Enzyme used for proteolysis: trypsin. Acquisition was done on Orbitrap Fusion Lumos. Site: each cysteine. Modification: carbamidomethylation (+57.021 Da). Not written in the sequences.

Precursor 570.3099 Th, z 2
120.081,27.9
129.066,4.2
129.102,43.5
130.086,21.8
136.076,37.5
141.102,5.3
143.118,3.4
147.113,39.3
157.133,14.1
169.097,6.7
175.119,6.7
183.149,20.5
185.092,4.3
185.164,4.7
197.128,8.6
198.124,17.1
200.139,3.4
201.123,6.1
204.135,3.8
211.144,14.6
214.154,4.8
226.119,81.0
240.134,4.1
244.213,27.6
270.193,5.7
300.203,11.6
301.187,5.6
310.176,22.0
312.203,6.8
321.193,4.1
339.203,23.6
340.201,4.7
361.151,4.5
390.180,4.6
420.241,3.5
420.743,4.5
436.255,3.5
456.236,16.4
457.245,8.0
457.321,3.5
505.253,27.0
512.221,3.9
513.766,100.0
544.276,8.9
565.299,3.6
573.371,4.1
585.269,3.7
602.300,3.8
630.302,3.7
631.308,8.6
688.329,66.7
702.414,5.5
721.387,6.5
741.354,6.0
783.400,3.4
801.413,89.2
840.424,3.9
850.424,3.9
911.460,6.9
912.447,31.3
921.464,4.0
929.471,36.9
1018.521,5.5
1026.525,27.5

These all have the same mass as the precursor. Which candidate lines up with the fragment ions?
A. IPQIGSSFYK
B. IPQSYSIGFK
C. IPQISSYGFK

The answer is IPQIGSSFYK, option A. Matched fragment ions of the b and y series: 12 for A, 7 for B and 8 for C.

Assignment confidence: almost certain
Interpreted peaks: {"120.081": "imm F", "129.102": "y_1-18", "130.086": "y_1-17", "136.076": "imm Y", "147.113": "y_1", "183.149": "a_2", "198.124": "internal-PQ-28", "211.144": "b_2", "226.119": "internal-PQ", "310.176": "y_2", "321.193": "b_3-18", "339.203": "b_3", "456.236": "y_8-18^2", "457.245": "y_3", "505.253": "y_9-17^2", "513.766": "y_9^2", "544.276": "y_4", "631.308": "y_5", "688.329": "y_6", "783.400": "y_7-18", "801.413": "y_7", "911.460": "y_8-18", "912.447": "y_8-17", "929.471": "y_8", "1026.525": "y_9"}